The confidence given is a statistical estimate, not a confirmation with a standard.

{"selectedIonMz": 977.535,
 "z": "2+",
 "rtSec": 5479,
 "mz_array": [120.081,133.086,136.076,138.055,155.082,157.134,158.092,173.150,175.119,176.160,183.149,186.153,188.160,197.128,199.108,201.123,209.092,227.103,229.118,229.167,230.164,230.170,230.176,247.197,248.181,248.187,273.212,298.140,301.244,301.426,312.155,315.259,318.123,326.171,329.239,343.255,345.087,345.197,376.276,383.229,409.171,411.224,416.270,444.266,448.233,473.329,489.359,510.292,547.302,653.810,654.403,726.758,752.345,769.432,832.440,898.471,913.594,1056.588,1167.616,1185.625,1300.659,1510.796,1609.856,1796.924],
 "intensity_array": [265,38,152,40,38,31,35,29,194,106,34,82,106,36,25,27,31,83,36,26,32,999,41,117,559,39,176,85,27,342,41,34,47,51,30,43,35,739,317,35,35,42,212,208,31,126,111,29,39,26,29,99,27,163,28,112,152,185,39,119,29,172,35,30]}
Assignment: [+229.1629]-DVPLDEPEAIVVLC[+57.0215]R
Probability correct: 0.99
Modifications: a TMT 6/10/11-plex tag on the N-terminus and carbamidomethylation on C14
Matched intensity: 49%
Cleavages seen: 8 of 14
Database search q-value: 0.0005
Observed mass: 1953.055 Da
Order not fixed by the main ion series: P3-L4, P7-V11, L13-C14
Identified fragments:
175.119 y1
448.233 y3
547.302 y4
1056.588 y9
1185.625 y10
1300.659 y11
1510.796 y13
1609.856 y14
345.197 b1
444.266 b2
654.403 b4
769.432 b5
898.471 b6
158.092 y1-17
318.123 y2-17
1167.616 y10-18
416.270 a2
298.140 internal PEA
326.171 internal PLD
411.224 internal PEAI
510.292 internal PEAIV
230.170 whole tag

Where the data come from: In terms of species, the sample is from Mus musculus. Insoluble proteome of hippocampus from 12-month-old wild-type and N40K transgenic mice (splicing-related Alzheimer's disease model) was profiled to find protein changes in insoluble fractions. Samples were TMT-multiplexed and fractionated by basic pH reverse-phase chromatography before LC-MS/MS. Experimental condition: run type: fraction series; material: hippocampus; time: 12 months of age; extract: RIPA-insoluble fraction (8 M urea, 2% SDS); tmt mix: wild type and N40K transgenic; fraction: 29. Protein cleavage by trypsin. The spectra come from Q Exactive HF, and fragmentation was by HCD.